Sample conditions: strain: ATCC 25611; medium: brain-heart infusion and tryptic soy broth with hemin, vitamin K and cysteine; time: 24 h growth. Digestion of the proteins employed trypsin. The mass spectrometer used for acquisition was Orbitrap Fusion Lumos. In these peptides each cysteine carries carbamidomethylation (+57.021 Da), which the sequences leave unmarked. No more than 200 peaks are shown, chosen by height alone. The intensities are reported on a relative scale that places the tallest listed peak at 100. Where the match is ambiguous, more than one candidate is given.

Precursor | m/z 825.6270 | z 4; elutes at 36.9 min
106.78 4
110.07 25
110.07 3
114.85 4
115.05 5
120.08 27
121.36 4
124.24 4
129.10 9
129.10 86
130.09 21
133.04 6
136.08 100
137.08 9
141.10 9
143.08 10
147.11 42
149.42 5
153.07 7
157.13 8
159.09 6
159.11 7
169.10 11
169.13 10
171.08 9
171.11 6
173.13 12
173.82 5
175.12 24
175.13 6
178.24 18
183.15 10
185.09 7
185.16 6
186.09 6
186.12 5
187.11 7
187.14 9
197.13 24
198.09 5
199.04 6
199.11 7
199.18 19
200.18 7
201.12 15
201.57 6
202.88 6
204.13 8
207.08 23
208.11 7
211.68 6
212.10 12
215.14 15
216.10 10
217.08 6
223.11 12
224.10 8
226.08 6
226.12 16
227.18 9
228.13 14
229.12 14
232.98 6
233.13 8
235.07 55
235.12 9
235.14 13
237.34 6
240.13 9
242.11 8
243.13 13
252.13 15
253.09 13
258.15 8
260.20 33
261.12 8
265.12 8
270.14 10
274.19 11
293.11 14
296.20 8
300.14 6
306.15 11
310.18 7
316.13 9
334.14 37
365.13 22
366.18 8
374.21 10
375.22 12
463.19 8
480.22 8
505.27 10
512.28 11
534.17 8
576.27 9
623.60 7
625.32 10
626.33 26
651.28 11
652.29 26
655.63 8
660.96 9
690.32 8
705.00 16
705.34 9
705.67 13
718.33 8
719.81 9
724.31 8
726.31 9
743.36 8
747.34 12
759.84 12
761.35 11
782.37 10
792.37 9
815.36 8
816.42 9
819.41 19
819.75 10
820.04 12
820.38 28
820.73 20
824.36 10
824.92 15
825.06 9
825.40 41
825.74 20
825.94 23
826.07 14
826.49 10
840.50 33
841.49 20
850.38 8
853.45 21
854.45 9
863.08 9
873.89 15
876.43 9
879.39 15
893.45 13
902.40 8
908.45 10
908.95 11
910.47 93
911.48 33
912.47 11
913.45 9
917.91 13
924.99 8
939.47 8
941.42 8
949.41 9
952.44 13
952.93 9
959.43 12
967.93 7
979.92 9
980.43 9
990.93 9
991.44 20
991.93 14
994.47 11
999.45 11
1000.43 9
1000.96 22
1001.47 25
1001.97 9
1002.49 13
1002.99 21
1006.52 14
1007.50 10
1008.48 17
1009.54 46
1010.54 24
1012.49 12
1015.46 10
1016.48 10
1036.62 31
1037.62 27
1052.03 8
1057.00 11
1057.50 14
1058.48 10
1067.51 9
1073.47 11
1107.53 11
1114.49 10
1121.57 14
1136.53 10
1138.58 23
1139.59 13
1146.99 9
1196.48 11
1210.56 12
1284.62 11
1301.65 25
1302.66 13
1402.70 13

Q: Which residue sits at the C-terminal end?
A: K = lysine.

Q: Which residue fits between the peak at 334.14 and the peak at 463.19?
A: Gap: 129.05 | Match: glutamate (E) | Residue mass: 129.04

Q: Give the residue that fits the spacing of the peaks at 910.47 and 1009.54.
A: The step is 99.07; valine (V) has residue mass 99.07 and matches it.

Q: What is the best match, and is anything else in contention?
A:
1) M[Oxidation]SVETGLM[Oxidation]YSHHYSELTYEVGNINHDIK (very high)

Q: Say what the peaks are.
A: y1 = 147.11, y2 = 260.20, y3 = 375.22, y4 = 512.28, y5 = 626.33, y7 = 853.45, y8 = 910.47, y9 = 1009.54, y9++ = 505.27, y10 = 1138.58, y11 = 1301.65, y12 = 1402.70, y17++ = 1016.48, b2 = 235.07, b3 = 334.14, b4 = 463.19, b16++ = 949.41, y1-H2O = 129.10, y1-NH3 = 130.09, y8-NH3 = 893.45, y11-NH3 = 1284.62, y17-H2O++ = 1007.50, b2-CH4SO = 171.08, b3-CH4SO = 270.14, b3-H2O = 316.13, b17-H2O++ = 990.93, a2 = 207.08, a3 = 306.15, internal-HDI = 366.18, internal-INHD = 480.22, imm(H) = 110.07, imm(Y) = 136.08, imm(Y) iso1 = 137.08, y8 iso1 = 911.48, y8 iso2 = 912.47, b17-H2O++ iso1 = 991.44, b17-H2O++ iso2 = 991.93, y9 iso1 = 1010.54, y10 iso1 = 1139.59, y11 iso1 = 1302.66

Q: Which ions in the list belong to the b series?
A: b2, b3, b4 and b16.

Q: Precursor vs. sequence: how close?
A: Computed m/z 825.6300, giving -3.7 ppm error.

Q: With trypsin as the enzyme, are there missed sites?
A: No missed cleavages.